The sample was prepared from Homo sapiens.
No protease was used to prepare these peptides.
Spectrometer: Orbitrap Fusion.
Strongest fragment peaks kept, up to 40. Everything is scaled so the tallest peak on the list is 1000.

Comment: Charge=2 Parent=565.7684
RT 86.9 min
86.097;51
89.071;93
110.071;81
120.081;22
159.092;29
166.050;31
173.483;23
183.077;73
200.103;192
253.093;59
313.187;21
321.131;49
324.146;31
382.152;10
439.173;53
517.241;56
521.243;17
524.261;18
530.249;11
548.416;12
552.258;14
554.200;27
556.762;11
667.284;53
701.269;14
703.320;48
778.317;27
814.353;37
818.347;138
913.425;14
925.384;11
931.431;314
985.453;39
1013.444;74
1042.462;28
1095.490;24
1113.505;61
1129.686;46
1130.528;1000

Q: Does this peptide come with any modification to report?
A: No, there is none to report.

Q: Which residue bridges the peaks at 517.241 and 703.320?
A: The separation is 186.079, consistent with tryptophan (W) at residue mass 186.079.

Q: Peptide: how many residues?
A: 9 amino acid residues.

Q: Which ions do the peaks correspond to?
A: imm(L/I) 86.097 | imm(H) 110.071 | imm(F) 120.081 | imm(W) 159.092 | b2-NH3 183.077 | b2 200.103 | internal HD 253.093 | b3 313.187 | internal WH 324.146 | internal DWH 439.173 | y4 517.241 | y8-H2O 2+ 521.243 | y8 2+ 530.249 | internal IDWH 552.258 | internal DWHD 554.200 | parent-H2O 2+ 556.762 | y5 703.320 | y6 818.347 | y7-H2O 913.425 | y7 931.431 | a8 985.453 | b8 1013.444 | y8-NH3 1042.462 | parent 1130.528

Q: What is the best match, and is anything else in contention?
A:
- AQIDWHDFV (99%)